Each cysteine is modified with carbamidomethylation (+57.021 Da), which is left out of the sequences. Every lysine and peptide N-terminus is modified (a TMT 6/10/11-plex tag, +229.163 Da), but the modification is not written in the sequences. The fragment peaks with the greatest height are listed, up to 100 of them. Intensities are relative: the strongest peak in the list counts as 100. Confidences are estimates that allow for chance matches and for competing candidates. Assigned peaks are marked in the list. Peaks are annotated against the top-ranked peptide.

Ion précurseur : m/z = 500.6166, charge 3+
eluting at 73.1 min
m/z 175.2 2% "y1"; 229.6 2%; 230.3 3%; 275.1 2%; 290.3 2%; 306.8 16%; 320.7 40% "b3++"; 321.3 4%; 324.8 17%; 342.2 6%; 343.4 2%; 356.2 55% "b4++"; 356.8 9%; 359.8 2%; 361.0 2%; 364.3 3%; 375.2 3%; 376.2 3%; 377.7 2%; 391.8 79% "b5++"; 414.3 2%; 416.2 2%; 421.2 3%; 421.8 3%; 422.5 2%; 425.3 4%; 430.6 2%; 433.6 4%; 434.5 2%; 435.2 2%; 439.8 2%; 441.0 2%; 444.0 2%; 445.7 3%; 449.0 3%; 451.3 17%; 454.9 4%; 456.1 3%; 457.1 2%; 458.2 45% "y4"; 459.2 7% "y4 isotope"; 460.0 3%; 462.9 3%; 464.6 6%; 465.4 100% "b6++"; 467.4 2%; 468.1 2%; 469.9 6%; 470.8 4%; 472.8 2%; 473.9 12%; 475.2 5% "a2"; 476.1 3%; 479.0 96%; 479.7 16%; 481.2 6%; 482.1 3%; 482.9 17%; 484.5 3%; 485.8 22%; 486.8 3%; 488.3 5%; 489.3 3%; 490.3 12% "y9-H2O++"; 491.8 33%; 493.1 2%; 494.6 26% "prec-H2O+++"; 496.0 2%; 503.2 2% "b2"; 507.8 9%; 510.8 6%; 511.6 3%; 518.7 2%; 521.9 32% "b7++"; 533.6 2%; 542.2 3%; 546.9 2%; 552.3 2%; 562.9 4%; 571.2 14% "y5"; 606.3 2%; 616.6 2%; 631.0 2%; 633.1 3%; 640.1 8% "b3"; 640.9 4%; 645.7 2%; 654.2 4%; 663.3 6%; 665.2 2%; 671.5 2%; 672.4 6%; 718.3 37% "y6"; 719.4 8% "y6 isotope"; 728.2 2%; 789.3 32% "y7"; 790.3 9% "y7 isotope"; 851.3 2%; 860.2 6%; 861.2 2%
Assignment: LCHAAFLPSVR (prob. 99%)
Elemental formula: C65[13C]4H111N18[15N]O16S
Precursor error: -0.1 ppm
Matched intensity: 52%
Backbone bonds with an ion: 7 of 10
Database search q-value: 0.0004
Source protein: Transient receptor potential cation channel subfamily M member 3 (Trpm3, J9SQF3)
Taxon: Mus musculus
Observed mass: 1498.828 Da
Residues whose order the peaks leave open: L1-C2, P8-V10

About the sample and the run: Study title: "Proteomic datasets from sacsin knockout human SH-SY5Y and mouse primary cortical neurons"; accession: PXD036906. In terms of species, the sample is from Mus musculus. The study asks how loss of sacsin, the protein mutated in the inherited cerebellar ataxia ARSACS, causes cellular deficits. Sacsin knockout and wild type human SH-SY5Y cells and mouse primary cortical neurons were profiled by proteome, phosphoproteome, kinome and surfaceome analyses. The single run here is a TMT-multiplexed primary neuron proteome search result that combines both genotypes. For digestion, trypsin was used. Fragmentation method: CID. Low-resolution MS/MS; allow 0.5 m/z on fragment masses.